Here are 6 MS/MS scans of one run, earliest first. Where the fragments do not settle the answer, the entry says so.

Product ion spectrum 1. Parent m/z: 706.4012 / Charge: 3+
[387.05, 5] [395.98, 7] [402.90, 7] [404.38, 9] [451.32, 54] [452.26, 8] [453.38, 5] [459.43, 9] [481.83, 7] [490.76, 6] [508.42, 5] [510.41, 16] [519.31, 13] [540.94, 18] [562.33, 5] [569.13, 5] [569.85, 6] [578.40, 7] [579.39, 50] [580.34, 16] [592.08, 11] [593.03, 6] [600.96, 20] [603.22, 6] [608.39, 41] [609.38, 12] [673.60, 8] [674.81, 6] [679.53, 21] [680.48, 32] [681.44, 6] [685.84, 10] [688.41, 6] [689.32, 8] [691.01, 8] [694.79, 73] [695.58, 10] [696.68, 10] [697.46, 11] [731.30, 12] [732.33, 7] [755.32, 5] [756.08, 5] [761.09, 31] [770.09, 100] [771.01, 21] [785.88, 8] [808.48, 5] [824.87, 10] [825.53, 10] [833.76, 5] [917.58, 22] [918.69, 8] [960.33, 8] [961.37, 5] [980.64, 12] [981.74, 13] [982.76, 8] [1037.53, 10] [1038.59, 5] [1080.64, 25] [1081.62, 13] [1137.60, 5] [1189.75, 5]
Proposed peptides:
1) [+304.2071]-VGFVPLYGGDQTQK[+304.2071] 99%
Molecular formula: C85[13C]14H155N19[15N]4O27
Cleavages seen: 9 of 13
From protein: Soluble lamin-associated protein of 75 kDa (FAM169A, Q9Y6X4)
Protein's organism: Homo sapiens
Peaks accounted for:
[387.05, 5] [?] [395.98, 7] [?] [402.90, 7] [?] [404.38, 9] [b1] [451.32, 54] [y1] [452.26, 8] [y1 isotope] [453.38, 5] [?] [459.43, 9] [b6++] [481.83, 7] [?] [490.76, 6] [y6++] [508.42, 5] [?] [510.41, 16] [y7-H2O++] [519.31, 13] [y7++] [540.94, 18] [b7++] [562.33, 5] [y2-NH3] [569.13, 5] [?] [569.85, 6] [?] [578.40, 7] [?] [579.39, 50] [y2] [580.34, 16] [?] [592.08, 11] [?] [593.03, 6] [?] [600.96, 20] [y8++] [603.22, 6] [?] [608.39, 41] [b3] [609.38, 12] [b3 isotope] [673.60, 8] [?] [674.81, 6] [?] [679.53, 21] [?] [680.48, 32] [y3] [681.44, 6] [y3 isotope] [685.84, 10] [?] [688.41, 6] [?] [689.32, 8] [?] [691.01, 8] [?] [694.79, 73] [?] [695.58, 10] [?] [696.68, 10] [?] [697.46, 11] [?] [731.30, 12] [?] [732.33, 7] [?] [755.32, 5] [?] [756.08, 5] [?] [761.09, 31] [b12-H2O++] [770.09, 100] [b12++] [771.01, 21] [?] [785.88, 8] [?] [808.48, 5] [y4] [824.87, 10] [?] [825.53, 10] [?] [833.76, 5] [?] [917.58, 22] [b6] [918.69, 8] [b6 isotope] [960.33, 8] [?] [961.37, 5] [?] [980.64, 12] [y6] [981.74, 13] [?] [982.76, 8] [?] [1037.53, 10] [y7] [1038.59, 5] [y7 isotope] [1080.64, 25] [b7] [1081.62, 13] [b7 isotope] [1137.60, 5] [b8] [1189.75, 5] [?]

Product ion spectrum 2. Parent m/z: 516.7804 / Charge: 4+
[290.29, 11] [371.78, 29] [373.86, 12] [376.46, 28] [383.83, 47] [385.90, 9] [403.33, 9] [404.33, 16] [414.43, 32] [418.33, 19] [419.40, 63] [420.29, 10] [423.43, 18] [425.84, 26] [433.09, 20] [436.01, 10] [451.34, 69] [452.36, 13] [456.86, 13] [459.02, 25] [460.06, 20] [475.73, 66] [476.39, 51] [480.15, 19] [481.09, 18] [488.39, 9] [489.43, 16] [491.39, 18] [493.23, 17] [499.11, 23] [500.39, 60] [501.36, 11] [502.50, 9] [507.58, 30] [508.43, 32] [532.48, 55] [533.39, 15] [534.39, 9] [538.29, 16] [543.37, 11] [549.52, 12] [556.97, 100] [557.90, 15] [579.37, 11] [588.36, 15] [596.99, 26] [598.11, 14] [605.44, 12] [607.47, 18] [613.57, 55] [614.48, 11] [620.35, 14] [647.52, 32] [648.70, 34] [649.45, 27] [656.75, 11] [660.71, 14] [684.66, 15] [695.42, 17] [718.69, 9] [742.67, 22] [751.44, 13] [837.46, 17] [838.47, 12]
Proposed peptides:
1) [+304.2071]-MAIMVQSPMFDGK[+304.2071] picked at isotope +1 99%
Molecular formula: C79[13C]14H153N17[15N]4O24S3
Cleavages seen: 7 of 12
From protein: Poly [ADP-ribose] polymerase 1 (PARP1, P09874)
Protein's organism: Homo sapiens
Peaks accounted for:
[290.29, 11] [?] [371.78, 29] [?] [373.86, 12] [?] [376.46, 28] [?] [383.83, 47] [?] [385.90, 9] [?] [403.33, 9] [?] [404.33, 16] [?] [414.43, 32] [?] [418.33, 19] [?] [419.40, 63] [?] [420.29, 10] [?] [423.43, 18] [?] [425.84, 26] [?] [433.09, 20] [?] [436.01, 10] [?] [451.34, 69] [y1] [452.36, 13] [y1 isotope] [456.86, 13] [?] [459.02, 25] [?] [460.06, 20] [?] [475.73, 66] [?] [476.39, 51] [?] [480.15, 19] [?] [481.09, 18] [?] [488.39, 9] [?] [489.43, 16] [?] [491.39, 18] [?] [493.23, 17] [?] [499.11, 23] [?] [500.39, 60] [?] [501.36, 11] [?] [502.50, 9] [?] [507.58, 30] [?] [508.43, 32] [y2] [532.48, 55] [?] [533.39, 15] [?] [534.39, 9] [?] [538.29, 16] [?] [543.37, 11] [y7++] [549.52, 12] [?] [556.97, 100] [?] [557.90, 15] [?] [579.37, 11] [?] [588.36, 15] [?] [596.99, 26] [?] [598.11, 14] [?] [605.44, 12] [?] [607.47, 18] [y8++] [613.57, 55] [?] [614.48, 11] [?] [620.35, 14] [b3] [647.52, 32] [b9++] [648.70, 34] [?] [649.45, 27] [?] [656.75, 11] [?] [660.71, 14] [?] [684.66, 15] [?] [695.42, 17] [?] [718.69, 9] [?] [742.67, 22] [?] [751.44, 13] [b4] [837.46, 17] [?] [838.47, 12] [?]

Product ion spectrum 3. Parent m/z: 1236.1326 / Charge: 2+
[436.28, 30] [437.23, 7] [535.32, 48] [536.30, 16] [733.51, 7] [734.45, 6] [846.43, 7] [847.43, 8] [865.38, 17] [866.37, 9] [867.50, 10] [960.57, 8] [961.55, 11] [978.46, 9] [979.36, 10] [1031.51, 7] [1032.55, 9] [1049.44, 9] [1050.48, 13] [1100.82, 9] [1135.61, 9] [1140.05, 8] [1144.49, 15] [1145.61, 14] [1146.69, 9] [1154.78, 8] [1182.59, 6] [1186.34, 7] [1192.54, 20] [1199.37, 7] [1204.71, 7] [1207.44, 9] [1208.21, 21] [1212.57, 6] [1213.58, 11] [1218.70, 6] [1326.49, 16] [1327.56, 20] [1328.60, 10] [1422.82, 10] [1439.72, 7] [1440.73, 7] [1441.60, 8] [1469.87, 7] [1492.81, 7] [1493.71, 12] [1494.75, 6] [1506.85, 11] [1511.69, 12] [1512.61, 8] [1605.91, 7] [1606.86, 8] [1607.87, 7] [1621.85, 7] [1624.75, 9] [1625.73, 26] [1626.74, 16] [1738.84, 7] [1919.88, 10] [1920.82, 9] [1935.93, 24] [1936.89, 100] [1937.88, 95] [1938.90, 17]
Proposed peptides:
1) [+304.2071]-MVPTINAINYALGNEMVC[+57.0215]R picked at isotope +1 45%
2) [+304.2071]-MVPTINAIN[+0.9840]YALGNEMVC[+57.0215]R 45%
3) [+304.2071]-MVPTIN[+0.9840]AINYALGNEMVC[+57.0215]R 5%
The extra dalton could be deamidation or an isotope peak.
From protein: RPE-retinal G protein-coupled receptor (RGR, P47804)
Protein's organism: Homo sapiens
Peaks accounted for for the leading candidate:
[436.28, 30] [b1] [437.23, 7] [b1 isotope] [535.32, 48] [b2] [536.30, 16] [b2 isotope] [733.51, 7] [b4] [734.45, 6] [?] [846.43, 7] [b5] [847.43, 8] [y7-H2O] [865.38, 17] [y7] [866.37, 9] [y7 isotope] [867.50, 10] [?] [960.57, 8] [b6] [961.55, 11] [?] [978.46, 9] [y8] [979.36, 10] [?] [1031.51, 7] [?] [1032.55, 9] [y9-NH3] [1049.44, 9] [y9] [1050.48, 13] [?] [1100.82, 9] [?] [1135.61, 9] [?] [1140.05, 8] [?] [1144.49, 15] [?] [1145.61, 14] [?] [1146.69, 9] [?] [1154.78, 8] [?] [1182.59, 6] [?] [1186.34, 7] [?] [1192.54, 20] [?] [1199.37, 7] [?] [1204.71, 7] [?] [1207.44, 9] [?] [1208.21, 21] [?] [1212.57, 6] [y10] [1213.58, 11] [?] [1218.70, 6] [?] [1326.49, 16] [y11] [1327.56, 20] [?] [1328.60, 10] [?] [1422.82, 10] [?] [1439.72, 7] [y12] [1440.73, 7] [y12 isotope] [1441.60, 8] [?] [1469.87, 7] [?] [1492.81, 7] [b11] [1493.71, 12] [y13-NH3] [1494.75, 6] [y13-NH3 isotope] [1506.85, 11] [?] [1511.69, 12] [?] [1512.61, 8] [?] [1605.91, 7] [b12] [1606.86, 8] [?] [1607.87, 7] [?] [1621.85, 7] [?] [1624.75, 9] [y14] [1625.73, 26] [?] [1626.74, 16] [?] [1738.84, 7] [?] [1919.88, 10] [?] [1920.82, 9] [?] [1935.93, 24] [y17] [1936.89, 100] [?] [1937.88, 95] [?] [1938.90, 17] [?]

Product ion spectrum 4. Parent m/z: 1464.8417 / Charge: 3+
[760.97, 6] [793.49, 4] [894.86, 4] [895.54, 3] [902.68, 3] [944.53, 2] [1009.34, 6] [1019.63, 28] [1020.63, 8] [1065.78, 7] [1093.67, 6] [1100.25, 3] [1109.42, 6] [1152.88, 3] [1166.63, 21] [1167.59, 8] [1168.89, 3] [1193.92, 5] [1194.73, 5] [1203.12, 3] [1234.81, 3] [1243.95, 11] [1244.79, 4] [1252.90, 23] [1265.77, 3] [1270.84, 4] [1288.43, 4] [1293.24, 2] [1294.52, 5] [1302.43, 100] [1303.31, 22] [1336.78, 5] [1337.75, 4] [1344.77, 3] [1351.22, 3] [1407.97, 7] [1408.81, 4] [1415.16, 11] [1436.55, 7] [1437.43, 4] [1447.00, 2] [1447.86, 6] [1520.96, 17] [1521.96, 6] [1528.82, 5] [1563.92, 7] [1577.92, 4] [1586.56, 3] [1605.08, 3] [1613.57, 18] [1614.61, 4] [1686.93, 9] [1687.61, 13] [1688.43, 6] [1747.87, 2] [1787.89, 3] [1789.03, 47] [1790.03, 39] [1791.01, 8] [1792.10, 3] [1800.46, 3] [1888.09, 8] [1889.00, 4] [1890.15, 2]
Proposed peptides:
1) [+304.2071]-IK[+304.2071]QDSNLIGPEGGVLSSTVVPQVQAVFPEGALTK[+304.2071] picked at isotope +1 98%
Molecular formula: C179[13C]21H331N43[15N]6O59
Cleavages seen: 13 of 33
From protein: Ankyrin-2 (ANK2, Q01484)
Protein's organism: Homo sapiens
Peaks accounted for:
[760.97, 6] [b8++] [793.49, 4] [y5] [894.86, 4] [?] [895.54, 3] [?] [902.68, 3] [b11++] [944.53, 2] [y15++] [1009.34, 6] [?] [1019.63, 28] [y7] [1020.63, 8] [y7 isotope] [1065.78, 7] [?] [1093.67, 6] [b4] [1100.25, 3] [?] [1109.42, 6] [?] [1152.88, 3] [?] [1166.63, 21] [y8] [1167.59, 8] [y8 isotope] [1168.89, 3] [?] [1193.92, 5] [?] [1194.73, 5] [?] [1203.12, 3] [b18++] [1234.81, 3] [?] [1243.95, 11] [b19-H2O++] [1244.79, 4] [?] [1252.90, 23] [b19++] [1265.77, 3] [y9] [1270.84, 4] [?] [1288.43, 4] [?] [1293.24, 2] [?] [1294.52, 5] [?] [1302.43, 100] [b20++] [1303.31, 22] [?] [1336.78, 5] [y10] [1337.75, 4] [y10 isotope] [1344.77, 3] [?] [1351.22, 3] [?] [1407.97, 7] [?] [1408.81, 4] [?] [1415.16, 11] [b22++] [1436.55, 7] [y26++] [1437.43, 4] [?] [1447.00, 2] [?] [1447.86, 6] [y11-NH3] [1520.96, 17] [b8] [1521.96, 6] [b8 isotope] [1528.82, 5] [?] [1563.92, 7] [?] [1577.92, 4] [b9] [1586.56, 3] [?] [1605.08, 3] [?] [1613.57, 18] [b26++] [1614.61, 4] [?] [1686.93, 9] [b27++] [1687.61, 13] [?] [1688.43, 6] [?] [1747.87, 2] [?] [1787.89, 3] [?] [1789.03, 47] [y14] [1790.03, 39] [y14 isotope] [1791.01, 8] [?] [1792.10, 3] [?] [1800.46, 3] [?] [1888.09, 8] [y15] [1889.00, 4] [y15 isotope] [1890.15, 2] [?]

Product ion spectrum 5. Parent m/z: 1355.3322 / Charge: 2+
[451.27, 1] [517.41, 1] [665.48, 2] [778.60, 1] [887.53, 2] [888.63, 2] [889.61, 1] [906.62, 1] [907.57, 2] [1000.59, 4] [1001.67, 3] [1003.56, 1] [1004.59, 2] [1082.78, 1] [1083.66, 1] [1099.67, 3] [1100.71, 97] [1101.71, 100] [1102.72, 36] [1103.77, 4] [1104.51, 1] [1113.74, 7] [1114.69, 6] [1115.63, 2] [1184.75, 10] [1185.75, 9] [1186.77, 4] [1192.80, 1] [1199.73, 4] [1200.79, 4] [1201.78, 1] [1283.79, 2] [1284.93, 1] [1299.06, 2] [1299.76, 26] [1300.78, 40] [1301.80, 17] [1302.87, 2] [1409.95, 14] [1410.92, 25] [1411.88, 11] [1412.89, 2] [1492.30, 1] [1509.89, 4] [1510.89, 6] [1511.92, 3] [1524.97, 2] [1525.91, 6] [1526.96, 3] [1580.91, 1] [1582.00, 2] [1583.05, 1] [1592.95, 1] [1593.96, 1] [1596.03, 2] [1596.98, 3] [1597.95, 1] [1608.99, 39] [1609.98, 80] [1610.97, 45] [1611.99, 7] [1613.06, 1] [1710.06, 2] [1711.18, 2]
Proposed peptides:
1) [+304.2071]-LVNQQLLADPLVPPQLTIK[+304.2071] picked at isotope +1 95%
Molecular formula: C113[13C]14H216N26[15N]4O33
Cleavages seen: 9 of 18
From protein: NADH-ubiquinone oxidoreductase 75 kDa subunit, mitochondrial (NDUFS1, P28331)
Protein's organism: Homo sapiens
Peaks accounted for:
[451.27, 1] [?] [517.41, 1] [?] [665.48, 2] [y3] [778.60, 1] [?] [887.53, 2] [b5] [888.63, 2] [?] [889.61, 1] [?] [906.62, 1] [y5] [907.57, 2] [?] [1000.59, 4] [b6] [1001.67, 3] [b6 isotope] [1003.56, 1] [?] [1004.59, 2] [?] [1082.78, 1] [?] [1083.66, 1] [?] [1099.67, 3] [?] [1100.71, 97] [y7] [1101.71, 100] [?] [1102.72, 36] [?] [1103.77, 4] [?] [1104.51, 1] [?] [1113.74, 7] [b7] [1114.69, 6] [b7 isotope] [1115.63, 2] [?] [1184.75, 10] [b8] [1185.75, 9] [b8 isotope] [1186.77, 4] [?] [1192.80, 1] [?] [1199.73, 4] [y8] [1200.79, 4] [?] [1201.78, 1] [?] [1283.79, 2] [?] [1284.93, 1] [?] [1299.06, 2] [?] [1299.76, 26] [b9] [1300.78, 40] [?] [1301.80, 17] [?] [1302.87, 2] [?] [1409.95, 14] [y10] [1410.92, 25] [?] [1411.88, 11] [?] [1412.89, 2] [?] [1492.30, 1] [?] [1509.89, 4] [b11] [1510.89, 6] [?] [1511.92, 3] [?] [1524.97, 2] [y11] [1525.91, 6] [?] [1526.96, 3] [?] [1580.91, 1] [?] [1582.00, 2] [?] [1583.05, 1] [?] [1592.95, 1] [?] [1593.96, 1] [?] [1596.03, 2] [?] [1596.98, 3] [?] [1597.95, 1] [?] [1608.99, 39] [b12] [1609.98, 80] [?] [1610.97, 45] [?] [1611.99, 7] [?] [1613.06, 1] [?] [1710.06, 2] [?] [1711.18, 2] [?]

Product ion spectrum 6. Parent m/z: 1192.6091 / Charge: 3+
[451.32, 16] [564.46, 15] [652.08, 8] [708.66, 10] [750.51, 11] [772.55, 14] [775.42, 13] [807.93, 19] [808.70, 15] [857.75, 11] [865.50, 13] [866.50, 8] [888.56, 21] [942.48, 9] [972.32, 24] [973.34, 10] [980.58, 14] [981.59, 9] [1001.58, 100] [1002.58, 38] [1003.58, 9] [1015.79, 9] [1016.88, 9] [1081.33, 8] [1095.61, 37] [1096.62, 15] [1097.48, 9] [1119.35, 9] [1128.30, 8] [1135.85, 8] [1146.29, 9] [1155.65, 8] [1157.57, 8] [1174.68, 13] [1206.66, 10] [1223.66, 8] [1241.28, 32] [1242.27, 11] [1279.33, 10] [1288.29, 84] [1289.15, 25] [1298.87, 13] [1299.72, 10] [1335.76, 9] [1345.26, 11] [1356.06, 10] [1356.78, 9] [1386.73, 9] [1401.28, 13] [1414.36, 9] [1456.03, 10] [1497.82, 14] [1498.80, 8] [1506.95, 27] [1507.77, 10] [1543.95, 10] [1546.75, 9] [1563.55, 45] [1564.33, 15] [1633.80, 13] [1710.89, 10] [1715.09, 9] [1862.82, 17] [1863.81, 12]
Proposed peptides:
1) [+304.2071]-HFADLLPGFLQAVNDSC[+57.0215]YQN[+0.9840]DDSVLK[+304.2071] 95%
Molecular formula: C147[13C]14H245N35[15N]4O50S
Cleavages seen: 19 of 25
From protein: Importin-5 (IPO5, O00410)
Protein's organism: Homo sapiens
Peaks accounted for:
[451.32, 16] [y1] [564.46, 15] [y2] [652.08, 8] [b9++] [708.66, 10] [b10++] [750.51, 11] [y4] [772.55, 14] [b11++] [775.42, 13] [b4] [807.93, 19] [b12++] [808.70, 15] [?] [857.75, 11] [b13++] [865.50, 13] [y5] [866.50, 8] [y5 isotope] [888.56, 21] [b5] [942.48, 9] [?] [972.32, 24] [b15++] [973.34, 10] [?] [980.58, 14] [y6] [981.59, 9] [?] [1001.58, 100] [b6] [1002.58, 38] [b6 isotope] [1003.58, 9] [?] [1015.79, 9] [b16++] [1016.88, 9] [y15++] [1081.33, 8] [y16++] [1095.61, 37] [y7] [1096.62, 15] [y7 isotope] [1097.48, 9] [?] [1119.35, 9] [?] [1128.30, 8] [?] [1135.85, 8] [?] [1146.29, 9] [?] [1155.65, 8] [b8] [1157.57, 8] [?] [1174.68, 13] [?] [1206.66, 10] [y8-NH3] [1223.66, 8] [y8] [1241.28, 32] [b19++] [1242.27, 11] [?] [1279.33, 10] [y20-H2O++] [1288.29, 84] [y20++] [1289.15, 25] [?] [1298.87, 13] [b20++] [1299.72, 10] [?] [1335.76, 9] [y21-H2O++] [1345.26, 11] [?] [1356.06, 10] [b21++] [1356.78, 9] [?] [1386.73, 9] [y9] [1401.28, 13] [y22++] [1414.36, 9] [?] [1456.03, 10] [?] [1497.82, 14] [b24-H2O++] [1498.80, 8] [?] [1506.95, 27] [b24++] [1507.77, 10] [?] [1543.95, 10] [b11] [1546.75, 9] [y10] [1563.55, 45] [b25++] [1564.33, 15] [?] [1633.80, 13] [y11] [1710.89, 10] [?] [1715.09, 9] [?] [1862.82, 17] [y13] [1863.81, 12] [y13 isotope]

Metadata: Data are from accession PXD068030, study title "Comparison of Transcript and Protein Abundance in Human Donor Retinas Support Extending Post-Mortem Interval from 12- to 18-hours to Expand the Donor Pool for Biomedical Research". organism=Homo sapiens. The study tested whether extending the post-mortem interval from 12 to 18 hours changes transcript and protein abundance in human donor retinas. Paired eyes from 7 donors were used: the right eye retina was preserved at 12 hours and the left eye at 18 hours. Proteins were measured by TMTpro 16-plex quantitative proteomics, with all samples in one multiplex split into high-pH fractions. Experimental condition: material: retina (macular punch inferior to fovea); mixed in multiplex: post-mortem interval 12 h and 18 h, 7 donors; fraction: high pH fraction 33% acetonitrile. Protease for the digest: trypsin. MS instrument: Orbitrap Eclipse | fragmentation: CID. Fragment tolerance: 0.5 m/z.